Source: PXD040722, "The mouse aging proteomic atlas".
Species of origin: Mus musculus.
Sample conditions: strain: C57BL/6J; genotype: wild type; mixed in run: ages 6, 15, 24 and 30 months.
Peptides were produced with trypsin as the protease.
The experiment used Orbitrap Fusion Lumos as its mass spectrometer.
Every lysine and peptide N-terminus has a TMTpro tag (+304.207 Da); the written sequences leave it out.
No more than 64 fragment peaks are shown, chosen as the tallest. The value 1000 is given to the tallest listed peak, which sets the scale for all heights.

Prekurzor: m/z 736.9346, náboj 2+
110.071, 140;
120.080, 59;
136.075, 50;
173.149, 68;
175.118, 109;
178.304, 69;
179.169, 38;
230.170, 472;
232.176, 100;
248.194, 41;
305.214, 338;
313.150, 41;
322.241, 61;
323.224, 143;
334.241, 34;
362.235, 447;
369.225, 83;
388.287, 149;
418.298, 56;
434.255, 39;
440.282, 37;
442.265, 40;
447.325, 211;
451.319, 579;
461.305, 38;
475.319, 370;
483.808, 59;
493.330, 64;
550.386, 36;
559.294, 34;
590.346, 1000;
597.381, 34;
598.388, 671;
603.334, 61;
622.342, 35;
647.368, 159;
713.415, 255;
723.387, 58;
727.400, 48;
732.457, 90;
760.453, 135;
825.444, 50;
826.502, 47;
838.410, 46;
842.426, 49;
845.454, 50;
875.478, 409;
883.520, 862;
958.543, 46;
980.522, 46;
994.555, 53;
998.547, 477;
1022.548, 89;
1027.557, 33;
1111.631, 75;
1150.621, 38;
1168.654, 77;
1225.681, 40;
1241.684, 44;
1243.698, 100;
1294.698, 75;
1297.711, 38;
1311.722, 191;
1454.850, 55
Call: GIN[+0.9840]GIDFK (firm)
PTMs: deamidation on N3 | Formula: C55[13C]14H111N11[15N]4O19 | Source protein: Ceramide transfer protein (Cert1, Q9EQG9) | Location: 235-242 | Taxon: Mus musculus | Precursor neutral mass: 1471.855 Da | Order not fixed by the main ion series: none
Explained peaks: 120.080 -> imm. F, 305.214 -> whole tag, 334.241 -> a1, 362.235 -> b1, 442.265 -> y5++, 447.325 -> a2, 451.319 -> y1, 475.319 -> b2, 590.346 -> b3, 598.388 -> y2, 647.368 -> b4, 713.415 -> y3, 732.457 -> a5, 760.453 -> b5, 826.502 -> y4, 875.478 -> b6, 883.520 -> y5, 994.555 -> a7, 998.547 -> y6, 1022.548 -> b7, 1111.631 -> y7